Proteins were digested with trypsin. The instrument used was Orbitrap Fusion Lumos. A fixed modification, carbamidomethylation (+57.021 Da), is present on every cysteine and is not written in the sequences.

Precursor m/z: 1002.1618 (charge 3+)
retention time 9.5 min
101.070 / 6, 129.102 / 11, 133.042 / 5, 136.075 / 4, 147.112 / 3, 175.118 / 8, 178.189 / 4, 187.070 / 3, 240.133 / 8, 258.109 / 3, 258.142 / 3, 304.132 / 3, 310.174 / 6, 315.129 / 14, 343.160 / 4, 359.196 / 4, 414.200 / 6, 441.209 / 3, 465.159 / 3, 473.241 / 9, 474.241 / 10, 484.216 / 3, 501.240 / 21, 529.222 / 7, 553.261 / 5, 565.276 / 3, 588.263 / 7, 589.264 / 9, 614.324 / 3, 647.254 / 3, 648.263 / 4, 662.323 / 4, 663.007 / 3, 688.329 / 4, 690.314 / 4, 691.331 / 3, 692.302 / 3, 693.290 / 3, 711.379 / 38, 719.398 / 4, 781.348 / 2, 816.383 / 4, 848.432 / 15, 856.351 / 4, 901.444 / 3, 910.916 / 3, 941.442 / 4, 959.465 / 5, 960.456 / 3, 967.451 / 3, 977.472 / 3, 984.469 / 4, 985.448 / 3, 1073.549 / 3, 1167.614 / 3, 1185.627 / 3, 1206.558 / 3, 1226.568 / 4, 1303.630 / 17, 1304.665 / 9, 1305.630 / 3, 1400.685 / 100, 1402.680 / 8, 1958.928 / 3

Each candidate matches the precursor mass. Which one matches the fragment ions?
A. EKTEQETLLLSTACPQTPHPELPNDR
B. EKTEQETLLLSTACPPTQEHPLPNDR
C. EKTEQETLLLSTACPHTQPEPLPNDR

Result: B, EKTEQETLLLSTACPPTQEHPLPNDR. Match counts for b and y ions: 11 for A, 13 for B and 11 for C.

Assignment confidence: near certain
Interpreted peaks:
  175.118 y(1)
  501.240 y(4)
  614.324 y(5)
  711.379 y(6)
  848.432 y(7)
  977.472 y(8)
  1303.630 y(11)
  1400.685 y(12)
  816.383 y(14) 2+
  258.142 b(2)
  359.196 b(3)
  959.465 b(8)
  1185.627 b(10)
  484.216 y(4)-NH3
  960.456 y(8)-NH3
  240.133 b(2)-H2O
  941.442 b(8)-H2O
  1167.614 b(10)-H2O
  258.109 int EQ
  553.261 int PPTQE
  690.314 int PPTQEH
  101.070 imm Q
  133.042 imm C(cam)